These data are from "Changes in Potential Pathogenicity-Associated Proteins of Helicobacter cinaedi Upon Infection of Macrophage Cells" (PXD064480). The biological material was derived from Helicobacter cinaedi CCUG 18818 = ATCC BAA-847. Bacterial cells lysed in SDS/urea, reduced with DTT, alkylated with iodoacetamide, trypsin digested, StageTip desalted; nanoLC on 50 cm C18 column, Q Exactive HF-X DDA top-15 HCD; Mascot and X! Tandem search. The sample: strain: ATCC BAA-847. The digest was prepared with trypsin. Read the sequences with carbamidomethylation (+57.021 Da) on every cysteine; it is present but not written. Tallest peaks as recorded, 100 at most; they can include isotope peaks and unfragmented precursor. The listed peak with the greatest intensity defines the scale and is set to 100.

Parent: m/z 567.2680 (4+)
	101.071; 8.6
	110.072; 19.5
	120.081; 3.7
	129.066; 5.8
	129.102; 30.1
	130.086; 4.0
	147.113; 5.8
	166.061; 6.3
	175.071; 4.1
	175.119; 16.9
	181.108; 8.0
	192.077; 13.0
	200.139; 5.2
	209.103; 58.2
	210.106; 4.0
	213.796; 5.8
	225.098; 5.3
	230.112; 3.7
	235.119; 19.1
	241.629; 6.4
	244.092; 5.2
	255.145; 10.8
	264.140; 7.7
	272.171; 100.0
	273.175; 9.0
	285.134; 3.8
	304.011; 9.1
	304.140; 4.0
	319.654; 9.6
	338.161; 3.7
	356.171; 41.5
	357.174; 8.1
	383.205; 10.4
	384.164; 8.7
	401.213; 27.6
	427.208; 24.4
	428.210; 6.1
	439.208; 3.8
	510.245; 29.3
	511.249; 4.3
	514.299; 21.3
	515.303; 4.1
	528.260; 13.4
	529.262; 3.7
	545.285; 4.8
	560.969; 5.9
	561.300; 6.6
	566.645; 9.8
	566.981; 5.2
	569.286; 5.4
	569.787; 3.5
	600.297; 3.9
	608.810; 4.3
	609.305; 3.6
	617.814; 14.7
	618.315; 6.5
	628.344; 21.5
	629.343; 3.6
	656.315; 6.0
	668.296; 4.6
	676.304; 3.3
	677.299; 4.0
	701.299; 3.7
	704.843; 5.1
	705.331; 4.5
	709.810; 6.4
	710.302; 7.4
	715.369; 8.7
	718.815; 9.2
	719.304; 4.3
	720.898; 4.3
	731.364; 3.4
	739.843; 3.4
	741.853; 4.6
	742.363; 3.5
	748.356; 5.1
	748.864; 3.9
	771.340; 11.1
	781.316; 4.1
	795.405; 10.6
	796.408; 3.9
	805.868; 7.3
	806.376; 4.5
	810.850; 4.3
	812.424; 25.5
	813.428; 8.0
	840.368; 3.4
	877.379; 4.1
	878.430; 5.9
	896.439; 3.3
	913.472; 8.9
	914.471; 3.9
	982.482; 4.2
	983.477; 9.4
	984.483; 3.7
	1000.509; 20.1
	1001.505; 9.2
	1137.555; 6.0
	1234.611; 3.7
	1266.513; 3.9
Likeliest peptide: AHFATQDSSSPHSTPSNIEPR (secure)
Mods: none
Monoisotopic mass: 2265.0410 Da
Precursor mass error: +0.8 ppm
Intensity explained: 78%
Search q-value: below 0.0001
From protein: Glycosyltransferase (HCBAA847_2324, A0AAI8QI78)
Location: 15-35
Species: Helicobacter cinaedi
Annotated peaks: y1 175.12, y2 272.17, y3 401.21, y4 514.30, y5 628.34, y6 715.37, y7 812.42, y8 913.47, y9 1000.51, y10 1137.56, y10(2+) 569.29, y11 1234.61, y11(2+) 617.81, y13(2+) 704.84, y14(2+) 748.36, y15(2+) 805.87, b2 209.10, b3 356.17, b4 427.21, b5 528.26, b6 656.32, b7 771.34, b13(2+) 677.30, y2-NH3 255.15, y3-H2O 383.21, y7-NH3 795.41, y8-NH3 896.44, y9-H2O 982.48, y9-NH3 983.48, y11-H2O(2+) 608.81, y14-NH3(2+) 739.84, b3-H2O 338.16, b5-H2O 510.25, b6-H2O(2+) 319.65, b8-H2O 840.37, b13-H2O(2+) 668.30, b14-H2O(2+) 718.82, b14-NH3(2+) 719.30, b16-H2O(2+) 810.85, a2 181.11, int(SS) 175.07, int(HS) 225.10, int(TQ) 230.11, int(PH) 235.12, int(QD) 244.09, int(HF) 285.13, int(NIE) 357.17, Q immonium 101.07, H immonium 110.07, F immonium 120.08, b2 13C 210.11, y2 13C 273.18, b4 13C 428.21, b5-H2O 13C 511.25, y4 13C 515.30, b5 13C 529.26, y10(2+) 13C 569.79, y11-H2O(2+) 13C 609.31, y11(2+) 13C 618.32, y5 13C 629.34, y14(2+) 13C 748.86, y7-NH3 13C 796.41, y15(2+) 13C 806.38, y7 13C 813.43, y8 13C 914.47, y9-NH3 13C 984.48, y9 13C 1001.51